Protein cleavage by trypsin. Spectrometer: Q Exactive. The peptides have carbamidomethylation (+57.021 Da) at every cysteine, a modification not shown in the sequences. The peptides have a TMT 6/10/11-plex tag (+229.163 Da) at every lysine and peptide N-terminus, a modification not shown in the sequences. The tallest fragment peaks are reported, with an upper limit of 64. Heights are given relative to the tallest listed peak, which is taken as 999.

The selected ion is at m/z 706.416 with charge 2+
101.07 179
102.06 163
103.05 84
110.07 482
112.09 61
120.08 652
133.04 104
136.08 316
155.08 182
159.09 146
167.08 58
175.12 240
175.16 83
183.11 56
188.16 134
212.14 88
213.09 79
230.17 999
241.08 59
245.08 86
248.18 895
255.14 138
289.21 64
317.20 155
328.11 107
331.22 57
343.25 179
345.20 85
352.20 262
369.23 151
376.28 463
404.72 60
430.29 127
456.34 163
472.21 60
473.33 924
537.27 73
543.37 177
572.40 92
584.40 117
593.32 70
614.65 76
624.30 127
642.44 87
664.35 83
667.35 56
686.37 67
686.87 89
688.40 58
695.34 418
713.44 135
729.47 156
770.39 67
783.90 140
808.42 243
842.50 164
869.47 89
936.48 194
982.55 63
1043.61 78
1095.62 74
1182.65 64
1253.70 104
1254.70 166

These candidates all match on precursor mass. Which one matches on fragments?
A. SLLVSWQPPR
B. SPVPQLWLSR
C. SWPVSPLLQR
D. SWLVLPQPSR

A

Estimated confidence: very strong
Peak labels: 230.17 = intact tag, 352.20 = y3-NH3+, 175.12 = y1+, 101.07 = imm(Q), 543.37 = b3+, 729.47 = b5+, 317.20 = b1+, 369.23 = y3+, 159.09 = imm(W), 255.14 = y2-NH3+, 430.29 = b2+, 869.47 = y7+, 642.44 = b4+, 1043.61 = b7+, 1095.62 = y9+, 770.39 = y6+, 289.21 = a1+, 982.55 = y8+, 112.09 = imm(R-NH3)